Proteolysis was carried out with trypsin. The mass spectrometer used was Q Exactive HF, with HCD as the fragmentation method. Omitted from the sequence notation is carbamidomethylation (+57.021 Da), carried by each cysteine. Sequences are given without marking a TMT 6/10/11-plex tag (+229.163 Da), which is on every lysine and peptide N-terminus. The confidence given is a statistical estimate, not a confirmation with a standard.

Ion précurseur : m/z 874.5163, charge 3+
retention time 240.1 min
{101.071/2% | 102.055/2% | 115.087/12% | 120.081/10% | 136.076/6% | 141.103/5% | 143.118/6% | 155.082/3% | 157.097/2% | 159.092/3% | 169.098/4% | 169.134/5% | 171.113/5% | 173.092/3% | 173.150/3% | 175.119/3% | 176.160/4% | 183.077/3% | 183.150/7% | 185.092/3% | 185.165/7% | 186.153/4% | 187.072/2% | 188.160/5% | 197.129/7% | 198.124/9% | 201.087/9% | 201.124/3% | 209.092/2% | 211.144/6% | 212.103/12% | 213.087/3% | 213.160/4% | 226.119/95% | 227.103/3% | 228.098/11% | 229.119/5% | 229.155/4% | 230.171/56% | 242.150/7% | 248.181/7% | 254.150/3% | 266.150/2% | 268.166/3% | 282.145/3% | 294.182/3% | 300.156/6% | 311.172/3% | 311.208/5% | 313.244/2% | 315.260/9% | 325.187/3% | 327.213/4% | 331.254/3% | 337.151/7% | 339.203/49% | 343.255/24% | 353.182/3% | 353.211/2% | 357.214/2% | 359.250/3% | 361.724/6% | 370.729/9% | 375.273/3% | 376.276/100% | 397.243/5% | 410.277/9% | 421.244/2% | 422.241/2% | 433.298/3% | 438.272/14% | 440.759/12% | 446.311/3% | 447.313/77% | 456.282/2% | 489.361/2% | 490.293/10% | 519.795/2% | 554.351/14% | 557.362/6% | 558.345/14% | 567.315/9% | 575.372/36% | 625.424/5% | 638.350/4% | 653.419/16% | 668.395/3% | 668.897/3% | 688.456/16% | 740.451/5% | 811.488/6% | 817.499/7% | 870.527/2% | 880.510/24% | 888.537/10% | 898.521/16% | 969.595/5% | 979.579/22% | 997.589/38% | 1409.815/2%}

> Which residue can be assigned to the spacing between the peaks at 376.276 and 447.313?
Gap: 71.037 | Match: alanine (A) | Residue mass: 71.037

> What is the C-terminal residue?
K = lysine.

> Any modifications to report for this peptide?
The answer is no.

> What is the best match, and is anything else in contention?
- LPNVSASVPQLVEAVAELQAK 0.99

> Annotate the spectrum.
101.071: immonium Q
102.055: immonium E
143.118: internal AV-CO
169.134: internal VP-CO
171.113: internal AV
173.092: internal EA-CO
183.077: internal EA-H2O
185.165: internal LV-CO
197.129: internal VP
198.124: internal PQ-CO
201.087: internal EA
201.124: internal VE-CO
212.103: internal PN
213.160: internal LV
226.119: internal PQ
229.119: internal VE
230.171: cleaved tag
242.150: internal QL
282.145: internal VEA-H2O
300.156: internal VEA
311.172: internal PNV
315.260: a1
325.187: internal VPQ
339.203: internal PQL
343.255: b1
359.250: y1-NH3
376.276: y1
438.272: internal VPQL
447.313: y2
554.351: b3
557.362: y3-H2O
558.345: y3-NH3
567.315: internal PQLVE
575.372: y3
625.424: a4
638.350: internal PQLVEA
653.419: b4
688.456: y4
740.451: b5
811.488: b6
817.499: y5
870.527: y6-H2O
880.510: b7-H2O
888.537: y6
898.521: b7
969.595: y7-H2O
979.579: b8-H2O
997.589: b8

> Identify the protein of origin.
Isocitrate dehydrogenase, NADP-dependent (IDH1, R1CPY1), residues 102 to 122 (other genes whose proteins hold it: 1).

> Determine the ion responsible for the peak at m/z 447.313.
The peak at m/z 447.313 is the ion y2, which here means the last 2 residues (AK), charge 1+.

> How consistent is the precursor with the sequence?
The calculated m/z is 874.5141, so the error is +2.5 ppm.

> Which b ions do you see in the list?
b1, b3, b4, b5, b6, b7 and b8.